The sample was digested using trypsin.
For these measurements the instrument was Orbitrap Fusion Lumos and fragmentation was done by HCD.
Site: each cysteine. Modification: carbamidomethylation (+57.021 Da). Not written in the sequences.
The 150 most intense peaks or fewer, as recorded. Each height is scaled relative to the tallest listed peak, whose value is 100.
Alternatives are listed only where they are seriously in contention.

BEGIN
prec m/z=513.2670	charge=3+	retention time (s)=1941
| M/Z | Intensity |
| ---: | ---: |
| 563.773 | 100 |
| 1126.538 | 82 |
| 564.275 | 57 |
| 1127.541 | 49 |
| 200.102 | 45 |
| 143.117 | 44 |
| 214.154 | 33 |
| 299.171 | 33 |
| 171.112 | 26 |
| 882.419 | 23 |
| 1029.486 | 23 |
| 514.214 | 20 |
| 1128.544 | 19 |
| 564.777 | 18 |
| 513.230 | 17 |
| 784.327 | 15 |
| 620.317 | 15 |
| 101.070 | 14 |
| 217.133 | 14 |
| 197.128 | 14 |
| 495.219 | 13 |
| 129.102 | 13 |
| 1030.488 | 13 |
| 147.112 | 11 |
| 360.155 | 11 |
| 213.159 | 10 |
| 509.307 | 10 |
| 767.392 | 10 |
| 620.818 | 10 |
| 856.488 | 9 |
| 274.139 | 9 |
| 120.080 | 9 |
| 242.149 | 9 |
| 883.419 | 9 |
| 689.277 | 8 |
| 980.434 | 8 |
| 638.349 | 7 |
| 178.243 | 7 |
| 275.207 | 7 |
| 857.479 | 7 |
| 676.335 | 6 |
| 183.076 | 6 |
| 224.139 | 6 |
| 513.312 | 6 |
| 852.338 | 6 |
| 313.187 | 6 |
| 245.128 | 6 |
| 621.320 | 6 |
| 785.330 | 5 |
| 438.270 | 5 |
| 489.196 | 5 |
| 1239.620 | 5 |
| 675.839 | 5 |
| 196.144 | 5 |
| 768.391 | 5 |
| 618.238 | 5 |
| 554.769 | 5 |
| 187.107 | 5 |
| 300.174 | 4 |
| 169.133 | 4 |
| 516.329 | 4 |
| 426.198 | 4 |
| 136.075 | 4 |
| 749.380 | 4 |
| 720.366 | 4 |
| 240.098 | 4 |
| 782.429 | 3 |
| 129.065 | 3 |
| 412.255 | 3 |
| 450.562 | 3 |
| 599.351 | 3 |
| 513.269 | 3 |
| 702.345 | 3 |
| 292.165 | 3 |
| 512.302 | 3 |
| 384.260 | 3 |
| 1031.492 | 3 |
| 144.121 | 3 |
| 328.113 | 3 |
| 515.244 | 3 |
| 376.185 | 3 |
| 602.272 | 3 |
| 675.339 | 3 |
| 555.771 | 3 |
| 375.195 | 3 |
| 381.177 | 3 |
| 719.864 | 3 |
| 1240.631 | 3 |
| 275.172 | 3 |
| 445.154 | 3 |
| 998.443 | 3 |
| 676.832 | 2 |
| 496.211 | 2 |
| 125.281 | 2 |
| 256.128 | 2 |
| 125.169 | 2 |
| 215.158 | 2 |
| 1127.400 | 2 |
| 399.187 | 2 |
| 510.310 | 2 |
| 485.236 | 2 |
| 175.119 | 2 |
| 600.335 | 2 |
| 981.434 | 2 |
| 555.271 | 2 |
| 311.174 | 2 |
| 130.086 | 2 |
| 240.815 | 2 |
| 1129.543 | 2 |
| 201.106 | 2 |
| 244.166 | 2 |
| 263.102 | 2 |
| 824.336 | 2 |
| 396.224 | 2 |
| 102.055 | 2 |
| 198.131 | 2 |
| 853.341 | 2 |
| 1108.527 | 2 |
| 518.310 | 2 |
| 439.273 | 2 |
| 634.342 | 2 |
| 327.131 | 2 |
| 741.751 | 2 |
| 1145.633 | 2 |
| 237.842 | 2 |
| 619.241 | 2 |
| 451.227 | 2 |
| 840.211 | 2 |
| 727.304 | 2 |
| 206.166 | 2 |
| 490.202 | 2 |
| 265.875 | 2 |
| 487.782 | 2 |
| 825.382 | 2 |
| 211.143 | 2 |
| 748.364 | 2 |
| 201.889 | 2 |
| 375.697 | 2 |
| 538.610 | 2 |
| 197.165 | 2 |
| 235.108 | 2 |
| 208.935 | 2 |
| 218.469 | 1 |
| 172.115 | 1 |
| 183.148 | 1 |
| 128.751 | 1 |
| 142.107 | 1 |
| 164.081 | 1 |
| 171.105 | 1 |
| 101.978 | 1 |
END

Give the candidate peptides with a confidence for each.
{"VAQIPFDEEAYKK": "99%"}

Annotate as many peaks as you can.
y_9²⁺	563.773
y_9	1126.538
y_9²⁺ isotope	564.275
y_9 isotope	1127.541
internal AQ	200.102
a_2	143.117
internal QI-CO	214.154
b_3	299.171
b_2	171.112
y_7	882.419
b_9	1029.486
y_9 2nd isotope	1128.544
y_9²⁺ 2nd isotope	564.777
y_10²⁺	620.317
imm. Q	101.070
internal PF-CO	217.133
y_1-H2O	129.102
b_9 isotope	1030.488
y_1	147.112
internal PFD	360.155
b_5	509.307
y_6	767.392
y_10²⁺ isotope	620.818
imm. F	120.080
internal QI	242.149
y_7 isotope	883.419
internal PFDEEA	689.277
y_5	638.349
y_2	275.207
internal AQI	313.187
internal PF	245.128
y_10²⁺ 2nd isotope	621.320
y_3	438.270
internal PFDE	489.196
y_10	1239.620
y_6 isotope	768.391
internal PFDEE	618.238
y_9-H2O²⁺	554.769
b_3 isotope	300.174
imm. Y	136.075
y_6-H2O	749.380
y_12²⁺ isotope	720.366
b_4	412.255
precursor³⁺	513.269
internal YK	292.165
a_4	384.260
b_9 2nd isotope	1031.492
a_2 isotope	144.121
y_8²⁺	515.244
y_11-H2O²⁺	675.339
y_9-H2O²⁺ 2nd isotope	555.771
y_6-H2O²⁺	375.195
y_12²⁺	719.864
y_10 isotope	1240.631
internal DEEA	445.154
internal QI-CO isotope	215.158
b_5 isotope	510.310
y_9-H2O²⁺ isotope	555.271
y_1-NH3	130.086
y_9 3rd isotope	1129.543
internal AQ isotope	201.106
internal FD	263.102
imm. E	102.055
y_9-H2O	1108.527
y_3 isotope	439.273
internal PFDEE isotope	619.241
internal PFDE isotope	490.202
internal IP	211.143
y_6-H2O²⁺ isotope	375.697
internal AY	235.108
b_2 isotope	172.115
internal IP-CO	183.148

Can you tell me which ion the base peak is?
The ion at m/z 563.773 is y_9²⁺, corresponding to the last 9 residues (PFDEEAYKK), charge 2+.

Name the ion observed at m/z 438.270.
m/z: 438.270 | Ion: y_3 | Description: the last 3 residues (YKK), charge 1+

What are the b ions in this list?
b2, b3, b4, b5 and b9.

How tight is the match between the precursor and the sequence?
With a calculated m/z of 513.2681, the error comes to -2.1 ppm.